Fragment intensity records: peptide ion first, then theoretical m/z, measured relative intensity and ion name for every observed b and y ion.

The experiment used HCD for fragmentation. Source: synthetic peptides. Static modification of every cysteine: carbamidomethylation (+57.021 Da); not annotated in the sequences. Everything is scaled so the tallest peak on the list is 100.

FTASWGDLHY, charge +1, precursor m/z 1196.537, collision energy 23
319.1401 21 y2+
432.2242 22 y3+
547.2511 4 y4+
604.2725 20 y5+
765.3203 14 b7+
790.3519 16 y6+
877.3839 16 y7+
878.4043 18 b8+
948.4210 12 y8+
1015.4632 100 b9+

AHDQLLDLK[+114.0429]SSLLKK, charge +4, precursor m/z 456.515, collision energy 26
147.1128 3 y1+
209.1033 4 b2+
275.2078 4 y2+
283.1401 3 b5++
324.1302 3 b3+
338.2236 2 y6++
339.6821 2 b6++
344.2255 2 y8+++
382.5678 3 y9+++
388.2918 4 y3+
420.2625 4 y10+++
452.1888 34 b4+
459.2926 14 y7++
501.3759 2 y4+
515.8346 21 y8++
565.2729 56 b5+
573.3481 100 y9++
588.4079 3 y5+
629.8901 33 y10++
675.4399 9 y6+
678.3569 2 b6+
686.4321 2 y11++
793.3839 3 b7+
917.5778 3 y7+

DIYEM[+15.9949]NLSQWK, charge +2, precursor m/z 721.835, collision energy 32
147.1128 33 y1+
229.1183 63 b2+
333.1921 76 y2+
392.1816 18 b3+
461.2507 19 y3+
461.7262 7 y7++
521.2242 10 b4+
548.2827 100 y4+
607.7792 19 y9++
661.3668 25 y5+
668.2596 6 b5+
775.4097 48 y6+
782.3026 4 b6+
895.3866 7 b7+
922.4451 63 y7+
1051.4877 49 y8+
1214.5510 40 y9+

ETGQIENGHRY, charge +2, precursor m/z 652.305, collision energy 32
231.0975 8 b2+
338.1823 13 y2+
388.1777 4 y6++
416.1776 13 b4+
444.7198 6 y7++
475.2412 11 y3+
529.2617 7 b5+
532.2626 23 y4+
537.2598 18 y9++
561.7679 5 b10++
587.7836 15 y10++
646.3056 42 y5+
775.3482 100 y6+
888.4323 65 y7+
1016.4908 8 y8+
1073.5123 33 y9+

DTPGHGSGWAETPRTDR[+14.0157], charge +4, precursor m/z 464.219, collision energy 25
189.1346 3 y1+
217.0819 11 b2+
380.2090 6 y6++
444.7303 5 y7++
480.2489 17 y8++
495.2394 27 y13+++
514.2466 9 y14+++
517.5709 3 b15+++
546.5975 100 y15+++
573.2885 3 y9++
601.7993 4 y10++
645.3153 4 y11++
673.8260 16 y12++
725.3289 2 b14++
742.3555 2 y13++
770.8662 3 y14++
775.8528 1 b15++

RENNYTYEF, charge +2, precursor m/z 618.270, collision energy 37
166.0863 100 y1+
257.6221 2 b4++
286.1510 6 b2+
295.1288 4 y2+
339.1537 1 b5++
389.6776 7 b6++
400.1939 12 b3+
514.2368 84 b4+
677.3002 35 b5+
778.3478 59 b6+
941.4112 30 b7+
1070.4537 19 b8+

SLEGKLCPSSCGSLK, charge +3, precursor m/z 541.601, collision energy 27
147.1128 2 y1+
201.1234 23 b2+
330.1660 2 b3+
404.2504 1 y4+
418.2025 9 y8++
498.2179 1 y9++
564.2810 3 y5+
618.8074 3 y11++
647.3181 29 y12++
651.3130 7 y6+
711.8394 100 y13++
738.3451 4 y7+
768.3815 3 y14++
788.3971 3 b7+
835.3978 23 y8+
995.4285 8 y9+
1108.5126 5 y10+

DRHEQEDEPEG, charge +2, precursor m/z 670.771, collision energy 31
205.0819 6 y2+
272.1353 4 b2+
302.1347 100 y3+
333.6513 3 b5++
398.1726 3 b6++
409.1942 6 b3+
431.1772 2 y4+
455.6861 31 b7++
520.2074 31 b8++
538.2368 9 b4+
568.7338 22 b9++
633.2551 14 b10++
666.2954 13 b5+
795.3380 12 b6+
910.3649 32 b7+
1039.4076 87 b8+
1069.4069 1 y9+

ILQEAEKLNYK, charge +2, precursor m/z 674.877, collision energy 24
147.1128 20 y1+
227.1754 30 b2+
310.1761 20 y2+
355.2340 20 b3+
424.2191 10 y3+
484.2766 10 b4+
537.3031 10 y4+
561.7931 100 y9++
618.3351 100 y10++
794.4407 20 y6+
865.4778 20 y7+
994.5204 40 y8+
1039.5782 10 b9+
1122.5790 40 y9+

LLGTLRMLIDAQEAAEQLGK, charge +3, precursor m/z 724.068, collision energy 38
147.1128 28 y1+
204.1343 99 y2+
227.1754 56 b2+
284.1969 11 b3+
317.2183 78 y3+
385.2445 4 b4+
393.2387 4 b7++
445.2769 35 y4+
449.7808 4 b8++
563.8363 7 b10++
574.3195 44 y5+
645.3566 61 y6+
654.4297 19 b6+
716.3937 73 y7+
727.9054 2 b13++
785.4702 69 b7+
845.4363 53 y8+
898.5543 64 b8+
972.5146 26 y18++
973.4949 18 y9+
1011.6383 29 b9+
1029.0566 4 y19++
1044.5320 9 y10+
1126.6653 100 b10+
1159.5590 9 y11+
1197.7024 35 b11+
1272.6431 2 y12+
1325.7610 8 b12+

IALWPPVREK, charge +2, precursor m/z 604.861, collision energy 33
147.1128 5 y1+
185.1284 23 b2+
298.2125 16 b3+
363.2189 18 y6++
456.2585 2 y7++
484.2918 6 b4+
628.3777 13 y5+
725.4304 100 y6+
911.5098 13 y7+
1024.5939 4 y8+
1095.6310 2 y9+